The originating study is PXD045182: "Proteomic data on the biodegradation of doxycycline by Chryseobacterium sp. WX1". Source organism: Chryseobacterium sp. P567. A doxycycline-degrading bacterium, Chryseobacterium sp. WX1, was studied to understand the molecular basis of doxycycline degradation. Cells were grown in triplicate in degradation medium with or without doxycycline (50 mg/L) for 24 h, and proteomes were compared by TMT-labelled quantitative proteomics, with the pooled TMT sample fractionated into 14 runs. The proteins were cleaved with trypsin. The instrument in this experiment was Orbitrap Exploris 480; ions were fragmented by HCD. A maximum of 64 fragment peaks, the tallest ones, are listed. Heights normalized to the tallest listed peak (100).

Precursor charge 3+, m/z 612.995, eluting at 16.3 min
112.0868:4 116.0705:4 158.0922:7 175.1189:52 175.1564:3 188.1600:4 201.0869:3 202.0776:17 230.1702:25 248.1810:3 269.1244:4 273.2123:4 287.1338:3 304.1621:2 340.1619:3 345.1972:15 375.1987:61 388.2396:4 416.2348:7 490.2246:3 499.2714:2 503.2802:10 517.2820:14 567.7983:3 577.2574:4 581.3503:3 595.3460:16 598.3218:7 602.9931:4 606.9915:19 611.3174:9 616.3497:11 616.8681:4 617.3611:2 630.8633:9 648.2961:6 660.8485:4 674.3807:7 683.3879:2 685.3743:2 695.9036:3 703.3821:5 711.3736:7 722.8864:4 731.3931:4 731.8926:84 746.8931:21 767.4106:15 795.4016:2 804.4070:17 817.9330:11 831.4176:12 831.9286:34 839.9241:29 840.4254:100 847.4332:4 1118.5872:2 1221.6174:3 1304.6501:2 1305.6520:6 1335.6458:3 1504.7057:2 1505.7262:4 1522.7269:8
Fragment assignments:
ion	m/z
y1	175.12
y2	304.16
y3	375.20
y4	490.22
y5	577.26
y6	648.30
y7++	503.28
y8++	567.80
y9	1221.62
y9++	611.32
y10++	660.85
y11++	711.37
y12++	746.89
b1	345.20
b2	416.23
b3	517.28
b4	616.35
b5	703.38
b7++	595.35
b8++	630.86
b9++	674.38
b10++	731.89
b11++	767.41
b12++	831.93
y1-NH3	158.09
y2-NH3	287.13
b3-H2O	499.27
b5-H2O	685.37
b10-H2O++	722.89
a2	388.24
p-H2O+++	606.99
internal-AE	201.09
Imm-R-NH3	112.09
cleaved tag	230.17
Shortlist: {"[TMT6plex]-DATVSEK[TMT6plex]ASDAER": "very high, 99%"}
Mods: a TMT 6/10/11-plex tag on the N-terminus and a TMT 6/10/11-plex tag on K7
Chemical formula: C70[13C]8H131N19[15N]2O29
Matched intensity: 63%
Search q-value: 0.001
From protein: OmpA family protein (EU348_11990, A0A411DNB2)
Neutral mass: 1835.963 Da